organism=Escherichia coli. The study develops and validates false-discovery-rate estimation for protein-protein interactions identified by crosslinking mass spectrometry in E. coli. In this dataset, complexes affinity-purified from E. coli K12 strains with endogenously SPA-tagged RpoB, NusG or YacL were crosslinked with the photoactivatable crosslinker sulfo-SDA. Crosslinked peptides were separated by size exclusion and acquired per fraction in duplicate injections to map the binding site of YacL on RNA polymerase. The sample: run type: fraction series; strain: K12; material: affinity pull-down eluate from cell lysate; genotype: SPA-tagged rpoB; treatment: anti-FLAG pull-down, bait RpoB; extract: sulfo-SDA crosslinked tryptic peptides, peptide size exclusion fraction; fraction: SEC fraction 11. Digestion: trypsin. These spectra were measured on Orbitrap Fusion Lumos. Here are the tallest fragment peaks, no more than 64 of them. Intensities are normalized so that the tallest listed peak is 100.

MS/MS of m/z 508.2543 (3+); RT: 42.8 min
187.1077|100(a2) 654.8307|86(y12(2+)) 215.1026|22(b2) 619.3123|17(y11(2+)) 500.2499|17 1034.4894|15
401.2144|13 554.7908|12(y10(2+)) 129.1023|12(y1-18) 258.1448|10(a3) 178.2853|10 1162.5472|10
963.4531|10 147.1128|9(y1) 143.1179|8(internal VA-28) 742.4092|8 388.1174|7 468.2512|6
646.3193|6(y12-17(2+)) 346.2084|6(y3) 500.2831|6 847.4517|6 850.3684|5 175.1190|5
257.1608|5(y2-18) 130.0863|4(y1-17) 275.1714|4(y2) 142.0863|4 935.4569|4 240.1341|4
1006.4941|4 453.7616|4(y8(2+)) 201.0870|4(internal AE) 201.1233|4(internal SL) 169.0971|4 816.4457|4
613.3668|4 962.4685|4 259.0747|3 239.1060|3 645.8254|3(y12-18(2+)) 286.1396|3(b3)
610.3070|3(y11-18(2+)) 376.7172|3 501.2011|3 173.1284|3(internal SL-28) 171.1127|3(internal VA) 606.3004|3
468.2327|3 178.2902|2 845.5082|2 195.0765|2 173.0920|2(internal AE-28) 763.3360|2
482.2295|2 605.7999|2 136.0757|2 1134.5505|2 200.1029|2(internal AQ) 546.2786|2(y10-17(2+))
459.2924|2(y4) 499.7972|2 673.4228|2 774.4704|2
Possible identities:
- DVAESDRGFSLAQK (very high, 99%)
PTMs: none | Elemental formula: C64H103N19O24 | Precursor error: -0.8 ppm | Intensity explained: 64% | Cleavages seen: 8 of 13 | From protein: Aconitate hydratase B (acnB, P36683) | Taxon: Escherichia coli | Measured neutral mass: 1521.741 Da